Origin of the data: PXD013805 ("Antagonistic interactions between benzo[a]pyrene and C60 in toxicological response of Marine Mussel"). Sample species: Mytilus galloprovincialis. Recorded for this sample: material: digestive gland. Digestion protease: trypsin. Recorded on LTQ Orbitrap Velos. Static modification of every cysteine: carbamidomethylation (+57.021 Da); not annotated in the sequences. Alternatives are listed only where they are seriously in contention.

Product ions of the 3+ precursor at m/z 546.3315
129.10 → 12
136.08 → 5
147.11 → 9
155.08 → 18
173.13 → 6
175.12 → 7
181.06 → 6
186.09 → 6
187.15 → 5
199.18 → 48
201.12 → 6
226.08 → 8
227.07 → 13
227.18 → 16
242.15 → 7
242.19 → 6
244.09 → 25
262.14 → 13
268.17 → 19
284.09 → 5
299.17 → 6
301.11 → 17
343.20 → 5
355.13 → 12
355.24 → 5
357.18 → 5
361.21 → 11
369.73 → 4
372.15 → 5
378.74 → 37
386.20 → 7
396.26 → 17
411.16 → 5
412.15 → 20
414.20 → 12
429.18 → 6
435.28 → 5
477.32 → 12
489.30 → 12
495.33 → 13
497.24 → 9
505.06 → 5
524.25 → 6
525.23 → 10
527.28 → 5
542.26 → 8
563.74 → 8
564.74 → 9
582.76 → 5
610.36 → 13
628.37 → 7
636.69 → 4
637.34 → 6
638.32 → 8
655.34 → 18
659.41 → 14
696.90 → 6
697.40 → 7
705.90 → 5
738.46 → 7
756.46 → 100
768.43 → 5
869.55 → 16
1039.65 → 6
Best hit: LLQDQGIIPGIKVDK [almost certain]
Modified residues: none; Chemical formula: C74H129N19O22; Calculated monoisotopic mass: 1635.9560 Da; Precursor error: +10.2 ppm; Share of listed intensity explained: 72%; Precursor neutral mass: 1635.973 Da; Stretches of unproven order: D4-Q5, G10-I11
Annotated peaks: 129.10: y1-H2O; 147.11: y1; 155.08: int(PG); 186.09: int(QG); 199.18: a2; 227.18: b2; 242.15: int(LQ); 242.19: int(IK); 244.09: int(QD); 262.14: y2; 268.17: int(IPG); 299.17: int(QGI); 301.11: int(DQG); 343.20: y3-H2O; 355.24: b3; 357.18: int(LQD); 361.21: y3; 369.73: y7-H2O++; 372.15: int(QDQ); 378.74: y7++; 396.26: int(PGIK); 414.20: int(DQGI); 429.18: int(QDQG); 435.28: y8++; 489.30: y4; 495.33: int(PGIKV); 637.34: b6-H2O; 638.32: b6-NH3; 655.34: b6; 659.41: y6; 696.90: y13-H2O++; 697.40: y13-H2O++ 13C; 705.90: y13++; 738.46: y7-H2O; 756.46: y7; 768.43: b7; 869.55: y8; 1039.65: y10